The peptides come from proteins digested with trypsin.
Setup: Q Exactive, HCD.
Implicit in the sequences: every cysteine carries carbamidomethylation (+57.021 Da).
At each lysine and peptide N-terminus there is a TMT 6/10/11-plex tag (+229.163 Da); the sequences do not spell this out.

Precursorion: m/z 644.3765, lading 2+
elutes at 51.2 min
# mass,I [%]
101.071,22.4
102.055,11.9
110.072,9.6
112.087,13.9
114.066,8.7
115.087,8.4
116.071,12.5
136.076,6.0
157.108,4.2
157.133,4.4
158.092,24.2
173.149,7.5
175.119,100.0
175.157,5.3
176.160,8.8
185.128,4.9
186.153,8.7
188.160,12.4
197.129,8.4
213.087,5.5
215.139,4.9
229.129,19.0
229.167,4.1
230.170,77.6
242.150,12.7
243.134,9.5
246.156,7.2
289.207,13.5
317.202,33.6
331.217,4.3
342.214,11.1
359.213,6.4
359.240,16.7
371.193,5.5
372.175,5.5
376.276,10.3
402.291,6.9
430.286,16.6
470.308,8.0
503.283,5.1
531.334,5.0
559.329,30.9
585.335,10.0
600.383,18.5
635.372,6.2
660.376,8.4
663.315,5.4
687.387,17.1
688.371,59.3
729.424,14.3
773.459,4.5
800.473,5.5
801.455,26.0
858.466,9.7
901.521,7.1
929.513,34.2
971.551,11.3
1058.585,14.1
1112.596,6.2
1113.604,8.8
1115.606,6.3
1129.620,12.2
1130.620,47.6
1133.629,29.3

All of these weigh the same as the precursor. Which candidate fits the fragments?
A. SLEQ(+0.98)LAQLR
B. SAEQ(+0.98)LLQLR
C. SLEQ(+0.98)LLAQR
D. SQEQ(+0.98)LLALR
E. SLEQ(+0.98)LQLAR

E, that is, SLEQ(+0.98)LQLAR.

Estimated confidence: 95%
Explained peaks: 175.119 -> y1 +R; 246.156 -> y2 +A; 359.240 -> y3 +L; 600.383 -> y5 +LQ; 729.424 -> y6 +Q(+0.98); 858.466 -> y7 +E; 971.551 -> y8 +L; 317.202 -> b1 +S; 430.286 -> b2 +L; 559.329 -> b3 +E; 688.371 -> b4 +Q(+0.98); 801.455 -> b5 +L; 929.513 -> b6 +Q; 157.108 -> y1-H2O; 158.092 -> y1-NH3; 229.129 -> y2-NH3; 342.214 -> y3-NH3; 289.207 -> a1; 402.291 -> a2; 531.334 -> a3; 660.376 -> a4; 773.459 -> a5; 901.521 -> a6; 635.372 -> p-H2O++; 157.133 -> internal-LA-CO; 185.128 -> internal-LA; 215.139 -> internal-LE-CO; 242.150 -> internal-LQ; 243.134 -> internal-LE; 371.193 -> internal-Q(+0.98)LQ; 372.175 -> internal-LEQ(+0.98); 101.071 -> immonium Q; 102.055 -> immonium E; 112.087 -> immonium R-NH3; 230.170 -> cleaved tag